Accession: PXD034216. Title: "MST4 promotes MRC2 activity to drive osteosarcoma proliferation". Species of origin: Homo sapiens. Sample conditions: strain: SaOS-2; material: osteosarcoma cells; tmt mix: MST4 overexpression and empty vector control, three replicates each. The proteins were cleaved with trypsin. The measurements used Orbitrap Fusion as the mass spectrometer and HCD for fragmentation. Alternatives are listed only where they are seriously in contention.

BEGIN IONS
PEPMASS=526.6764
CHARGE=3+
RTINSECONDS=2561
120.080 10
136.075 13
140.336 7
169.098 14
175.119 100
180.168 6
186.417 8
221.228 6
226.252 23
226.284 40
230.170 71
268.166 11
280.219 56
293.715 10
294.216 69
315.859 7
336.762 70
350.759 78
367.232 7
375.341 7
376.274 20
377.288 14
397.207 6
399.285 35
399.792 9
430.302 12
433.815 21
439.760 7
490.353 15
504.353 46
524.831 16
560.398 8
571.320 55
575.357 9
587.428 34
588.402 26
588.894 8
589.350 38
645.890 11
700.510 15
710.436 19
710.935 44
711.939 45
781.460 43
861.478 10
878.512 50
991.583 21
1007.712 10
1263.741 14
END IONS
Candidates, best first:
- [+229.1629]-K[+229.1629]LPPLPAVER - 0.99
PTMs: a TMT 6/10/11-plex tag on the N-terminus and a TMT 6/10/11-plex tag on K1
Formula: C68[13C]8H130N16[15N]2O17
Theoretical neutral mass: 1577.0070 Da
Share of listed intensity explained: 56%
Bond coverage: 6 of 9
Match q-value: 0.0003
From protein: Double-stranded RNA-binding protein Staufen homolog 1 (STAU1, O95793)
Neutral mass: 1577.007 Da
Order not fixed by the main ion series: P4-L5, P6-A7, V8-E9
Marked peaks: {"int(PA)": 169.098, "y1": 175.119, "whole tag": 230.170, "int(PAV)": 268.166, "b1++": 294.216, "b2++": 350.759, "int(PAVE)": 397.207, "b3++": 399.285, "y8++": 439.760, "b5++": 504.353, "y5": 571.320, "int(PPLPAV)": 575.357, "b1": 587.428, "b7++": 588.402, "b2": 700.510, "y7": 781.460, "y8-NH3": 861.478, "y8": 878.512, "y9": 991.583, "b5": 1007.712}